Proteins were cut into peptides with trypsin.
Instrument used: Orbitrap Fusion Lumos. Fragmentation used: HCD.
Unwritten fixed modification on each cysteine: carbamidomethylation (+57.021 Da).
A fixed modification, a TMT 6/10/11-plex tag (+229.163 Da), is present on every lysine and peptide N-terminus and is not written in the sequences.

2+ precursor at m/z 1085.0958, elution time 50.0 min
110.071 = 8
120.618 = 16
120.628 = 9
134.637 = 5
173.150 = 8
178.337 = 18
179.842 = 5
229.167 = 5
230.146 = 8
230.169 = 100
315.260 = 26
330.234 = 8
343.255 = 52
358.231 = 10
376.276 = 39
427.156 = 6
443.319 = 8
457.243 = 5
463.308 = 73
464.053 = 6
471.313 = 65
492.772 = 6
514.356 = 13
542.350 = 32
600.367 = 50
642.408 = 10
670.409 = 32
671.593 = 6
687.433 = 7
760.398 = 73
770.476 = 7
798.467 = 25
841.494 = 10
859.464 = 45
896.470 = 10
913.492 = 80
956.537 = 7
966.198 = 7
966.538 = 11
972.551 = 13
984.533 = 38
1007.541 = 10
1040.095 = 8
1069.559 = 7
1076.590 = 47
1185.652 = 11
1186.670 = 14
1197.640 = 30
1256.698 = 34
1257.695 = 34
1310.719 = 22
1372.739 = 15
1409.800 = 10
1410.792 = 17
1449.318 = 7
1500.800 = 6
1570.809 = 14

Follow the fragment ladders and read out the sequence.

From precursor m/z 1085.0958 and charge 2+, the neutral mass comes to 2168.177 Da.

Stepping through the y ions from the C-terminus, beginning from water plus a proton (19.018):
y1 376.276: +357.258 = K(+229.16)
y2 463.308: +87.032 = S
y3 600.367: +137.059 = H
y4 760.398: +160.031 = C(+57.02)
y5 859.464: +99.066 = V
y6 972.551: +113.087 = L/I
y8 1185.652: +213.101 = maybe N + V; order not shown
y9 1256.698: +71.046 = A
The last y ion falls 912.49 short of MH+, which corresponds to residues left unassigned

b ions read from the N-terminal end; the starting point is a proton (1.007):
b1 343.255: +342.248 = L/I with the terminal +229.16
b2 471.313: +128.058 = Q
b3 542.350: +71.037 = A
b4 670.409: +128.059 = Q
b5 798.467: +128.058 = Q
b6 913.492: +115.025 = D
b7 984.533: +71.041 = A
b9 1197.640: +213.107 = maybe G + R, or N + V; order not shown
b10 1310.719: +113.079 = L/I
b11 1409.800: +99.081 = V

Putting the steps together: LQAQQDA(213.107 Da)LVCHSK. This is not a full sequence. Mass does not tell L from I, so L stands for either.

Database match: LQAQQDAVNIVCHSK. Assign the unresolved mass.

213.107 Da is VN, whose residues add up to 213.111.
The whole peptide comes to 2168.178 Da, against 2168.177 measured.

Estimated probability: 99%
Peaks accounted for: y1 376.276, y2 463.308, y3 600.367, y4 760.398, y5 859.464, y6 972.551, y8 1185.652, y9 1256.698, b1 343.255, b2 471.313, b3 542.350, b4 670.409, b5 798.467, b6 913.492, b7 984.533, b9 1197.640, b10 1310.719, b11 1409.800, y7-NH3 1069.559, b6-NH3 896.470, a1 315.260, a2 443.319, a3 514.356, a5 770.476, a7 956.537, parent-NH3++ 1076.590, Imm-H 110.071, tag ion 230.169, y9 13C 1257.695, b11 13C 1410.792